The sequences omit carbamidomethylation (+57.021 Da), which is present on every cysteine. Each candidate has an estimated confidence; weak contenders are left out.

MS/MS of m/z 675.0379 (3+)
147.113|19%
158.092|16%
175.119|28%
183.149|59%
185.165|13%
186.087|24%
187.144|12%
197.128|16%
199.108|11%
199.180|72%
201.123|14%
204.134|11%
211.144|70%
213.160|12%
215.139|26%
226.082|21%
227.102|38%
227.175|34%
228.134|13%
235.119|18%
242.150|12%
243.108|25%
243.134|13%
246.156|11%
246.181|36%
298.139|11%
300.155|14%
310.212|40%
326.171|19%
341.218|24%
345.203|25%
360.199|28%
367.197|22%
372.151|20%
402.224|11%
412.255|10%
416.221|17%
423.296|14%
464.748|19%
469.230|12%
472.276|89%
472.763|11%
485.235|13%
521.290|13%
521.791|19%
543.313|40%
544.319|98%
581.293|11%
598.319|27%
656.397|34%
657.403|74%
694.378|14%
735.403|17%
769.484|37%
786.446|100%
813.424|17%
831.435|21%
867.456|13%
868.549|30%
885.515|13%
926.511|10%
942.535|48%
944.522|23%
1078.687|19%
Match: LINAGEIQNQGVEIALNAR (very strong, 99%)
Modified residues: none; Calculated monoisotopic mass: 2022.0858 Da; Precursor mass error: +3.0 ppm; Cleavages seen: 12 of 18; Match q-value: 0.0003; Neutral mass: 2022.092 Da; Order taken from the database: G5-E6, I7-Q10, A15-L16
What each peak is:
175.119,y(1)
246.156,y(2)
360.199,y(3)
544.319,y(5)
657.403,y(6)
786.446,y(7)
885.515,y(8)
942.535,y(9)
227.175,b(2)
341.218,b(3)
412.255,b(4)
598.319,b(6)
158.092,y(1)-NH3
581.293,b(6)-NH3
694.378,b(7)-NH3
199.180,a(2)
243.108,int(NAG)
300.155,int(GEI)
372.151,int(NAGE)
485.235,int(EIQN)

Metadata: The sample was digested using trypsin. Fragmentation by HCD; spectra measured on Q Exactive.